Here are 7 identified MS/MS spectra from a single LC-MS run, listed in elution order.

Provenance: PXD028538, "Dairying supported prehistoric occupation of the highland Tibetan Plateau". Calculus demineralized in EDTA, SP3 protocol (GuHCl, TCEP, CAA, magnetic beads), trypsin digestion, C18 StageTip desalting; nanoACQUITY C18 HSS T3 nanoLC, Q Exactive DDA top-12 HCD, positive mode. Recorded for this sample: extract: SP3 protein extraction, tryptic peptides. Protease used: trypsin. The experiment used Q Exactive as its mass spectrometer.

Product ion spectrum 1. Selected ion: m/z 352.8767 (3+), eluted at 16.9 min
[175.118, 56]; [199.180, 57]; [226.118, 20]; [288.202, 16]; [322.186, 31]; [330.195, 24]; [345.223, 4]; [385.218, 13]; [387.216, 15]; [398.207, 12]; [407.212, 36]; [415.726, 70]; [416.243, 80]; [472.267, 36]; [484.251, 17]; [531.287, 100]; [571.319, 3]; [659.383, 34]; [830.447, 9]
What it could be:
#1 IIGNKDQIR [99%]
Peak identities: 531.287 y4, 415.726 y7(2+), 199.180 a2, 175.118 y1, 472.267 y8(2+), 407.212 y7-NH3(2+), 659.383 y5, 330.195 y5(2+), 288.202 y2, 387.216 y6(2+), 830.447 y7

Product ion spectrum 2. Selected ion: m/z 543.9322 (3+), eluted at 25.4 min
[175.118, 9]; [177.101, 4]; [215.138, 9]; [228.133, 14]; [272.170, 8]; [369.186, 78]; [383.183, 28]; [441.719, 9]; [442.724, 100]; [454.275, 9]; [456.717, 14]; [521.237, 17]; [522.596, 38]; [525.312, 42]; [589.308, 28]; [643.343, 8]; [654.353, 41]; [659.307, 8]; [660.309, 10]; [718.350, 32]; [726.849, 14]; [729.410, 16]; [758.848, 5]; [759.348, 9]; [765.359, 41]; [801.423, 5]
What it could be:
#1 IEDRNHFEAM(+15.99)VPR [99%]
Peak identities: 525.312 y5-CH4SO, 654.353 y6-CH4SO, 765.359 b6, 522.596 precursor-CH4SO(3+), 718.350 y6, 383.183 b6(2+), 589.308 y5, 521.237 b8(2+), 456.717 b7(2+), 726.849 y12-CH4SO(2+), 454.275 y4-CH4SO, 215.138 a2, 759.348 y12(2+) isotope, 175.118 y1, 272.170 y2, 758.848 y12(2+), 801.423 y7-CH4SO

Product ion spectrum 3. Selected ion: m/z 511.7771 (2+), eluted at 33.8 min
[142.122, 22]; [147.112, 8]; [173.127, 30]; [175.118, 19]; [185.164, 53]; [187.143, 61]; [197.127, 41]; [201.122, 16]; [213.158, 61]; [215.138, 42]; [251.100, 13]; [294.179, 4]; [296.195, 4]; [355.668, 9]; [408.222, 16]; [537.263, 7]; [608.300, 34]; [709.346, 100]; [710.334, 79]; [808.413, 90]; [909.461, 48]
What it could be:
#1 ITVTAENFK [99%]
Peak identities: 709.346 y6, 808.413 y7, 187.143 a2, 909.461 y8, 215.138 b2, 197.127 b2-H2O, 608.300 y5, 173.127 int(TV-CO), 201.122 int(TV), 408.222 y3, 147.112 y1, 537.263 y4, 294.179 y2, 296.195 b3-H2O

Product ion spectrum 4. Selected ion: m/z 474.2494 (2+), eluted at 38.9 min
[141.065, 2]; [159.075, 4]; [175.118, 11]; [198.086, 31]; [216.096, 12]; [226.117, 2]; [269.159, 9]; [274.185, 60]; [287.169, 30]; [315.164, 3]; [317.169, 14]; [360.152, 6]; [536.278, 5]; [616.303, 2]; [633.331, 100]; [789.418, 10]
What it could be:
#1 ASGVPFDVR [90%]
Peak identities: 633.331 y5, 274.185 y2, 198.086 b3-H2O, 287.169 a4, 317.169 y5(2+), 216.096 b3, 175.118 y1, 789.418 y7, 360.152 int(PFD), 536.278 y4, 159.075 b2, 315.164 b4, 616.303 y5-NH3, 141.065 b2-H2O

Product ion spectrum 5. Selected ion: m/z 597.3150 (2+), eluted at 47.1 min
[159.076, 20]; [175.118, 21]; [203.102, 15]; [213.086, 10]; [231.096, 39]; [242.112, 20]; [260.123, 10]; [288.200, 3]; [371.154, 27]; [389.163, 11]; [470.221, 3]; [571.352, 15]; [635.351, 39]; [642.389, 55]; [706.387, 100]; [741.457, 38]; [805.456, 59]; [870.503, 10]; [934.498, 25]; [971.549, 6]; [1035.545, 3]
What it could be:
#1 SATEVASM(+15.99)LLR [99%]
Peak identities: 706.387 y6, 805.456 y7, 642.389 y6-CH4SO, 635.351 y5, 231.096 int(TE), 741.457 y7-CH4SO, 371.154 b4-H2O, 934.498 y8, 175.118 y1, 159.076 b2, 242.112 b3-H2O, 571.352 y5-CH4SO, 203.102 int(TE-CO), 389.163 b4, 260.123 b3, 870.503 y8-CH4SO, 213.086 int(TE-H2O), 971.549 y9-CH4SO, 1035.545 y9, 288.200 y2, 470.221 b5-H2O

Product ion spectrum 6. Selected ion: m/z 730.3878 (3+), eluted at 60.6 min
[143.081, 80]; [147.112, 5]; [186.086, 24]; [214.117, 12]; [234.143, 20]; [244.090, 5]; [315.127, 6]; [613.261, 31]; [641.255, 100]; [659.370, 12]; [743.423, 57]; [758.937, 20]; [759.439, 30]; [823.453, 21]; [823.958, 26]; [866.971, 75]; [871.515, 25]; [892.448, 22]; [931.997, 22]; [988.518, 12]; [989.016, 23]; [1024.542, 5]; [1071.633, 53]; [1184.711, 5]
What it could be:
#1 AAANESEANFISIKGPELLSK [99%]
Peak identities: 143.081 b2, 866.971 y16(2+), 743.423 y7, 1071.633 y10, 759.439 y14(2+) isotope, 823.958 y15(2+) isotope, 871.515 y8, 186.086 int(AN), 989.016 y18(2+) isotope, 823.453 y15(2+), 234.143 y2, 758.937 y14(2+), 214.117 b3, 988.518 y18(2+), 315.127 int(ANE), 147.112 y1, 244.090 int(NE), 1184.711 y11

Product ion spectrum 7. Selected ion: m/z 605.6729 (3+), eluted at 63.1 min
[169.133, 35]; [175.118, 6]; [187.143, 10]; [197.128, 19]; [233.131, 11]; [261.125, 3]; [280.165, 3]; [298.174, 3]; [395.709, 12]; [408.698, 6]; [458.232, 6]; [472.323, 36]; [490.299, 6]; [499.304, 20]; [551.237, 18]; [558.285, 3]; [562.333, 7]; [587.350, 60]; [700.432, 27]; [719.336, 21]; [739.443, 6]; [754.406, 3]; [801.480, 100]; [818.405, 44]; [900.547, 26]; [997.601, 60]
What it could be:
#1 M(+15.99)LTKDNVPVTIDAILR [99%]
Peak identities: 801.480 y7, 997.601 y9, 587.350 y5, 818.405 b7, 472.323 y4, 700.432 y6, 900.547 y8, 719.336 b6, 499.304 y9(2+), 197.128 b2-CH4SO, 233.131 a2, 175.118 y1, 458.232 b8(2+), 490.299 y9-H2O(2+), 298.174 b3-CH4SO, 558.285 b10(2+), 754.406 b7-CH4SO, 261.125 b2